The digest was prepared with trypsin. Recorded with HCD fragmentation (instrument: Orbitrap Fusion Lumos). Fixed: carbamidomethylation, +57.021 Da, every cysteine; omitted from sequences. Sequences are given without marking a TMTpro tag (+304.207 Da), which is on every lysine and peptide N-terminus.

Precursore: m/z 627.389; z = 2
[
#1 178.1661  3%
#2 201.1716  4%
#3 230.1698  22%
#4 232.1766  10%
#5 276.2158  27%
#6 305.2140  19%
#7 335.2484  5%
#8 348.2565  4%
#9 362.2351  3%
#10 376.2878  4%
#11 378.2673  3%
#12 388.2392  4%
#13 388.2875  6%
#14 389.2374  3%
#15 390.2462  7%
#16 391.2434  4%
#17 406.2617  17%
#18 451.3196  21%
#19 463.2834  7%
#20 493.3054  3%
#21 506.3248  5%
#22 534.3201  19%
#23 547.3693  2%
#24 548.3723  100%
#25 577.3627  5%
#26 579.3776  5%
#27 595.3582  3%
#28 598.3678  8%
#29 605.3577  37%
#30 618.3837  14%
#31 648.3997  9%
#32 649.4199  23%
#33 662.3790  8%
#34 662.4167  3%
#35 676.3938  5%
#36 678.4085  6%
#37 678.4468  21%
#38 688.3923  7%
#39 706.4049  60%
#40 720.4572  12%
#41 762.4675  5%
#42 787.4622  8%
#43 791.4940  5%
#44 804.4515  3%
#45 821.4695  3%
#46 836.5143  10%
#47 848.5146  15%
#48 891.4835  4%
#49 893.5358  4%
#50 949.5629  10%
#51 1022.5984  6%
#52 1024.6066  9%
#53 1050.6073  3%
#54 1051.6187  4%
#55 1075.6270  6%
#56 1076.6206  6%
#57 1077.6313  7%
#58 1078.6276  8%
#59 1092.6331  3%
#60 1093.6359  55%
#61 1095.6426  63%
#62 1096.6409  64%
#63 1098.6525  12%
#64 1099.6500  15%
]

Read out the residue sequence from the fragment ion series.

Precursor record: m/z 627.389 | charge 2+ | neutral mass 1252.763 Da.

y ions in order from the C-terminus, measured from water plus a proton (19.018):
y1 451.3196: +432.3018 = K(+304.21)
y2 548.3723: +97.0527 = P
y3 649.4199: +101.0476 = T
y4 720.4572: +71.0373 = A
y5 791.4940: +71.0368 = A
y6 848.5146: +57.0206 = G
Difference between MH+ and the last y ion: 405.26 = T with the terminal +304.21

b series, N-terminal end first, starting from the mass of a proton (1.007):
b1 406.2617: +405.2544 = T with the terminal +304.21
b2 463.2834: +57.0217 = G
b3 534.3201: +71.0367 = A
b4 605.3577: +71.0376 = A
b5 706.4049: +101.0472 = T
Whole peptide (MH+, less water) minus the last b ion: 529.36 = tentatively K(+304.21) + P, order unknown

This spectrum was matched to TGAATPK, which has a computed mass of 1252.764 Da.

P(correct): 99%
Ions assigned:
| m/z | ion |
|---|---|
| 451.3196 | y1 |
| 548.3723 | y2 |
| 649.4199 | y3 |
| 720.4572 | y4 |
| 791.4940 | y5 |
| 848.5146 | y6 |
| 406.2617 | b1 |
| 463.2834 | b2 |
| 534.3201 | b3 |
| 605.3577 | b4 |
| 706.4049 | b5 |
| 688.3923 | b5-H2O |
| 378.2673 | a1 |
| 506.3248 | a3 |
| 577.3627 | a4 |
| 678.4085 | a5 |
| 618.3837 | parent-H2O 2+ |
| 305.2140 | intact tag |